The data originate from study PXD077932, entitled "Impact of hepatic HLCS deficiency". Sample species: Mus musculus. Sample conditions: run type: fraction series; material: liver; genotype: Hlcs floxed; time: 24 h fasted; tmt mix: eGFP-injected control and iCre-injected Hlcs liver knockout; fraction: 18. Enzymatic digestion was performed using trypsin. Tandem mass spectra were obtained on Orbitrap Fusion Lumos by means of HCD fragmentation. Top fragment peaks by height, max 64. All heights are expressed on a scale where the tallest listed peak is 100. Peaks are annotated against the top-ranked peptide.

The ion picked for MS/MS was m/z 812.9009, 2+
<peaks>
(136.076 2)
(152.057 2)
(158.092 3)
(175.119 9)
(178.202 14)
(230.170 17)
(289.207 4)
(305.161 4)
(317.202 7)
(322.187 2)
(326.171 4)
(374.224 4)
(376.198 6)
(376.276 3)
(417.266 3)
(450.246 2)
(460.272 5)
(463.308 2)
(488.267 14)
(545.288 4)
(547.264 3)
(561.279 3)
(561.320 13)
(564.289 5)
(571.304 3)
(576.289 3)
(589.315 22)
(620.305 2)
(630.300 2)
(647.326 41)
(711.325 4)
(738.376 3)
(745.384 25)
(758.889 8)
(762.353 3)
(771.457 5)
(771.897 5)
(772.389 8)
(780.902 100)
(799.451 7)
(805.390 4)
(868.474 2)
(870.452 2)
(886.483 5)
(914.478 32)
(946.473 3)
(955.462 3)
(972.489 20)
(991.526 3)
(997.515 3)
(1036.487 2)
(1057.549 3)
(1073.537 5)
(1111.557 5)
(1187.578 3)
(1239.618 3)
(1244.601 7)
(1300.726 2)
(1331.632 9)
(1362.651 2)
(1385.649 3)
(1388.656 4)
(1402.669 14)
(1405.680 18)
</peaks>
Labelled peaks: 780.90 -> prec-CH4SO++; 647.33 -> y5-CH4SO; 914.48 -> b7; 589.32 -> b4; 972.49 -> y8-CH4SO; 230.17 -> cleaved tag; 488.27 -> b3; 561.32 -> a4; 175.12 -> y1; 799.45 -> b6; 317.20 -> b1; 1244.60 -> y11-CH4SO; 460.27 -> a3; 771.46 -> a6; 886.48 -> a7; 1073.54 -> y9-CH4SO; 564.29 -> y4; 1111.56 -> b9-CH4SO; 289.21 -> a1; 305.16 -> y2-NH3; 711.33 -> y5; 326.17 -> int(PLD); 374.22 -> b2; 997.52 -> b8-CH4SO; 762.35 -> y6-CH4SO; 547.26 -> y4-NH3; 571.30 -> b4-H2O; 1239.62 -> b10-CH4SO; 158.09 -> y1-NH3; 1187.58 -> y10-CH4SO; 322.19 -> y2; 450.25 -> y3; 1036.49 -> y8
Best candidate: (+229.16)-SGNTPLDM(+15.99)NQFR (confidence 0.99)
Modifications: a TMT 6/10/11-plex tag on the N-terminus and oxidation on M8
Formula: C65[13C]4H110N19[15N]O23S
Mass error: -0.3 ppm
Bond coverage: 10 of 11
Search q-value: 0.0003